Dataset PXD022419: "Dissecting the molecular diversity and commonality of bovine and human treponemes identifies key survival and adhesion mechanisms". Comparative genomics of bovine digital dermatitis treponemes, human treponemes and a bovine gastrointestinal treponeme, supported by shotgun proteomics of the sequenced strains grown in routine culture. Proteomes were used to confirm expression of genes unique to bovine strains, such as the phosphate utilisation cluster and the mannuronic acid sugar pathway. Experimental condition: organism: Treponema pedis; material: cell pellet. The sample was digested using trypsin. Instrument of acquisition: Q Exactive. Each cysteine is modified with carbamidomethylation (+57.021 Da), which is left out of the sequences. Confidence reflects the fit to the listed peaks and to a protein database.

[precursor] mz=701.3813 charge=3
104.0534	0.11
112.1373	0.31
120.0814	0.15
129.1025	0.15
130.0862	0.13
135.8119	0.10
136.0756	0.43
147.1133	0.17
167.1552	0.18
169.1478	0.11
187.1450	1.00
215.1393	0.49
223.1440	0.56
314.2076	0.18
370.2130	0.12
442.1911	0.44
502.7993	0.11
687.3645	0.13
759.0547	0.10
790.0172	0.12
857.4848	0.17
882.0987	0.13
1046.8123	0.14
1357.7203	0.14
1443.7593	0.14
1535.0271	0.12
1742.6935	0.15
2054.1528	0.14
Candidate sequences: {"TIVFPTQDMVLGLYYLTK": "strong"}
Mods: none | Formula: C100H156N20O27S | Calculated monoisotopic mass: 2101.1170 Da | Precursor mass error: +2.4 ppm | Share of listed intensity explained: 59% | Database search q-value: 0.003 | Precursor neutral mass: 2101.122 Da
Peak assignments: 187.15 -> a2, 215.14 -> b2, 442.19 -> internal PTQD, 136.08 -> imm. Y, 314.21 -> b3, 857.48 -> y7, 147.11 -> y1, 129.10 -> y1-H2O, 120.08 -> imm. F, 1443.76 -> y12, 130.09 -> y1-NH3, 687.36 -> y5, 104.05 -> imm. M